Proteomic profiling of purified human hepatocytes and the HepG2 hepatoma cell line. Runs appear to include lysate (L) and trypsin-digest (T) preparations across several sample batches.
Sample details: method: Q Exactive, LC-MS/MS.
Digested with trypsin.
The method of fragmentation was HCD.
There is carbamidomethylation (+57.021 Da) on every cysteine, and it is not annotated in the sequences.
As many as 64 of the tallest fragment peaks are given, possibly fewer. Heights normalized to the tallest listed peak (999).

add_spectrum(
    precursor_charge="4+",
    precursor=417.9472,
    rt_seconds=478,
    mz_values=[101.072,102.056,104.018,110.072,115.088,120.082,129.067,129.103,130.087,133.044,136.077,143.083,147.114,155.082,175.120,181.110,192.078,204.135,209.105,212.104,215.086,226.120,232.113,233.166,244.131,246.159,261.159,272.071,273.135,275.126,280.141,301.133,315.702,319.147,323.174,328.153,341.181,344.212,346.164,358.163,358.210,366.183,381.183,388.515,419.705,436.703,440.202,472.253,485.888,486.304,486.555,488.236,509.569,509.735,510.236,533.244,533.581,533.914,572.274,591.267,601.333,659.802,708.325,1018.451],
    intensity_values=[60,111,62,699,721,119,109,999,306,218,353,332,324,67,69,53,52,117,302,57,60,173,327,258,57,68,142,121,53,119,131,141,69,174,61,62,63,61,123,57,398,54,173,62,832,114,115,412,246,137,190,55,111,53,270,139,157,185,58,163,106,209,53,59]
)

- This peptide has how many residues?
  15 residues in total.

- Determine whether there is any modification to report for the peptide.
  Yes, specifically deamidation on Q9.

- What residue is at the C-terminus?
  K, that is, lysine.

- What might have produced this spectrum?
  AAAHHYGAQ(+0.98)CDKPNK (confidence 0.99)

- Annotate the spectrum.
  129.10 is y1-H2O; 115.09 is a2; 110.07 is immonium H; 358.21 is y3; 136.08 is immonium Y; 143.08 is b2; 147.11 is y1; 130.09 is y1-NH3; 209.11 is internal AH; 485.89 is y12+++; 133.04 is immonium C(cam); 659.80 is y11++; 533.91 is y14+++ M+2; 381.18 is y6++; 591.27 is y10++; 533.58 is y14+++ M+1; 261.16 is y2; 301.13 is internal HY; 533.24 is y14+++; 486.30 is y4; 280.14 is internal AAH; 346.16 is internal AHH; 275.13 is internal HH; 440.20 is y11+++; 436.70 is y7-H2O++; 509.57 is y13+++; 129.07 is internal GA; 601.33 is y5; 341.18 is y3-NH3; 101.07 is internal GA-CO; 1018.45 is y9; 212.10 is internal PN; 244.13 is y2-NH3; 488.24 is b5; 509.74 is y9++; 181.11 is internal AH-CO; 273.14 is internal HY-CO; 708.33 is b7

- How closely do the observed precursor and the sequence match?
  Expected m/z 417.9441; deviation +7.3 ppm.

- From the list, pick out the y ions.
  y1, y2, y3, y4, y5, y6, y9, y10, y11, y12, y13 and y14.

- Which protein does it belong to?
  NADH dehydrogenase [ubiquinone] 1 alpha subcomplex subunit 8 (NDUFA8, P51970), residues 27 to 41.

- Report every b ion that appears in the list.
  b2, b5 and b7.